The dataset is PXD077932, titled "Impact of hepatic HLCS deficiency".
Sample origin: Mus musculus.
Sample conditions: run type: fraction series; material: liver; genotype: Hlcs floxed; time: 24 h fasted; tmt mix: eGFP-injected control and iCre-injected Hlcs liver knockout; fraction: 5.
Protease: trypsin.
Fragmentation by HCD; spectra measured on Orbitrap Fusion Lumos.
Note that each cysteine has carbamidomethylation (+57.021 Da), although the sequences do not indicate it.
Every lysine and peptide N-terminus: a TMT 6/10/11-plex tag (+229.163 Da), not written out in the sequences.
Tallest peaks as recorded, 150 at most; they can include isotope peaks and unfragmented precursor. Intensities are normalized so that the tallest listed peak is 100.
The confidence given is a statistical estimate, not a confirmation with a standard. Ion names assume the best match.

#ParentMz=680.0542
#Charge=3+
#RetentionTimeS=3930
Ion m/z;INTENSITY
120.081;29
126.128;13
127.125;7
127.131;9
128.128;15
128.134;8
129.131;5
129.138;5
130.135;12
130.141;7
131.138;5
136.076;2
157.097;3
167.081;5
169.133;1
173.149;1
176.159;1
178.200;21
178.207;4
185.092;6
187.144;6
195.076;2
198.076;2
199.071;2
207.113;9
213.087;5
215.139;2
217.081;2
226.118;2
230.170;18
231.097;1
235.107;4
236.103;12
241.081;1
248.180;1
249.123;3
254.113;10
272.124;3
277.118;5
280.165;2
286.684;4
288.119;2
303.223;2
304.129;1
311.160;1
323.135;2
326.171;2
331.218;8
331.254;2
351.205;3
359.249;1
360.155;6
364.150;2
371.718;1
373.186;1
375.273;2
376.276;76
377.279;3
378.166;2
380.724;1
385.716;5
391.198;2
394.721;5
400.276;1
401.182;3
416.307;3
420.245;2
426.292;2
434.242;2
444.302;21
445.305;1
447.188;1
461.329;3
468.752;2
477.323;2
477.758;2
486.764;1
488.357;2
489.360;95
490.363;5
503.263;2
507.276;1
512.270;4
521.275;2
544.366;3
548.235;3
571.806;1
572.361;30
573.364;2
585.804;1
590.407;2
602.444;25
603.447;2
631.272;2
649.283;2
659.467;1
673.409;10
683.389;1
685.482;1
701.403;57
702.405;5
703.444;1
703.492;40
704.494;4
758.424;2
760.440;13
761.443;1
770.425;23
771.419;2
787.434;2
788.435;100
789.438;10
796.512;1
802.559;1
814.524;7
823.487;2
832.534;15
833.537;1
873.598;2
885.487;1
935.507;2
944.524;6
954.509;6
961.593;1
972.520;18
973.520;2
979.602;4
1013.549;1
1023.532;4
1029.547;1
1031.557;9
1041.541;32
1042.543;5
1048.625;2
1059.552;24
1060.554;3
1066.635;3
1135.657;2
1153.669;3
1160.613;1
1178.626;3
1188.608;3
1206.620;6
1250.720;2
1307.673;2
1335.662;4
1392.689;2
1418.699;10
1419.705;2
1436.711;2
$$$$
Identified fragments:
mz,ion
376.276,y1 +K
489.360,y2 +L
602.444,y3 +L
703.492,y4 +T
832.534,y5 +E
979.602,y6 +F
1066.635,y7 +S
1153.669,y8 +S
1250.720,y9 +P
331.218,b1 +T
444.302,b2 +I
572.361,b3 +Q
701.403,b4 +E
788.435,b5 +S
885.487,b6 +P
972.520,b7 +S
1059.552,b8 +S
1206.620,b9 +F
1335.662,b10 +E
1436.711,b11 +T
359.249,y1-NH3
685.482,y4-H2O
814.524,y5-H2O
961.593,y6-H2O
1048.625,y7-H2O
1135.657,y8-H2O
426.292,b2-H2O
683.389,b4-H2O
770.425,b5-H2O
954.509,b7-H2O
1041.541,b8-H2O
1188.608,b9-H2O
1418.699,b11-H2O
303.223,a1
416.307,a2
544.366,a3
673.409,a4
760.440,a5
944.524,a7
1031.557,a8
1178.626,a9
1307.673,a10
157.097,int(SP-CO)
167.081,int(SP-H2O)
185.092,int(SP)
187.144,int(TL-CO)
199.071,int(ES-H2O)
207.113,int(SF-CO)
213.087,int(ET-H2O)
215.139,int(TL)
217.081,int(ES)
231.097,int(ET)
235.107,int(SF)
249.123,int(FE-CO)
254.113,int(SPS-H2O)
272.124,int(SPS)
277.118,int(FE)
360.155,int(FET-H2O)
364.150,int(SFE)
378.166,int(FET)
548.235,int(PSSFE)
649.283,int(PSSFET)
120.081,imm F
230.170,tag ion
126.128,reporter
127.125,reporter
127.131,reporter
128.128,reporter
128.134,reporter
129.131,reporter
129.138,reporter
130.135,reporter
130.141,reporter
131.138,reporter
377.279,y1 M+1
445.305,b2 M+1
490.363,y2 M+1
573.364,b3 M+1
603.447,y3 M+1
702.405,b4 M+1
704.494,y4 M+1
761.443,a5 M+1
789.438,b5 M+1
833.537,y5 M+1
973.520,b7 M+1
1042.543,b8-H2O M+1
1060.554,b8 M+1
1419.705,b11-H2O M+1
Match: TIQESPSSFETLLK
Conf.: 99%
PTMs: only the fixed ones | Calculated monoisotopic mass: 2037.1400 Da | Mass error: +0.4 ppm | Explained intensity: 86% | Protein: Flavin-containing monooxygenase 1 (Fmo1, P50285) | Protein positions: 503-516 | Residues whose order the peaks leave open: none